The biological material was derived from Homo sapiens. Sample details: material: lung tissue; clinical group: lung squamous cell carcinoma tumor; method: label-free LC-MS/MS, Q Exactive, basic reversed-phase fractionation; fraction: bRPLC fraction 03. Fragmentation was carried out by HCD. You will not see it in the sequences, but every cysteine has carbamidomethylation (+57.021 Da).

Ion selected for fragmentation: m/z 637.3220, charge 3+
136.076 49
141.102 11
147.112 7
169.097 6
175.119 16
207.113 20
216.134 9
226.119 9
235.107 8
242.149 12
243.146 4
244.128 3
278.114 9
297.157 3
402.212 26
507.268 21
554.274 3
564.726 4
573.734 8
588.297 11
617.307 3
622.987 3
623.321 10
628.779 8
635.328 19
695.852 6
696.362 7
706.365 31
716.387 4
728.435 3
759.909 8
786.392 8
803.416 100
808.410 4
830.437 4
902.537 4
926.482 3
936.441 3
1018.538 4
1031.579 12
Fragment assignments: 175.12 y1 | 507.27 y4 | 635.33 y5 | 706.37 y6 | 803.42 y7 | 402.21 y7(2+) | 1018.54 y9 | 695.85 y12(2+) | 759.91 y13(2+) | 278.11 b2 | 554.27 b9(2+) | 786.39 y7-NH3 | 808.41 y14-NH3(2+) | 141.10 internal-PA-CO | 169.10 internal-PA | 216.13 internal-SK | 243.15 internal-NK | 244.13 internal-KD | 297.16 internal-PAQ | 136.08 imm(Y)
Proposed peptide: [+43.0058]-AYNKDKESKPAQGQFR
Estimated confidence: 99%
Alternative assignments: n/a
Mods: carbamylation on the N-terminus
Calculated monoisotopic mass: 1908.9442 Da
Precursor error: -0.0 ppm
Cleavages seen: 9 of 15
Protein: Collagen alpha-1(XIV) chain (COL14A1, Q05707)
Location: 101-116
Protein's organism: Homo sapiens
Precursor neutral mass: 1908.944 Da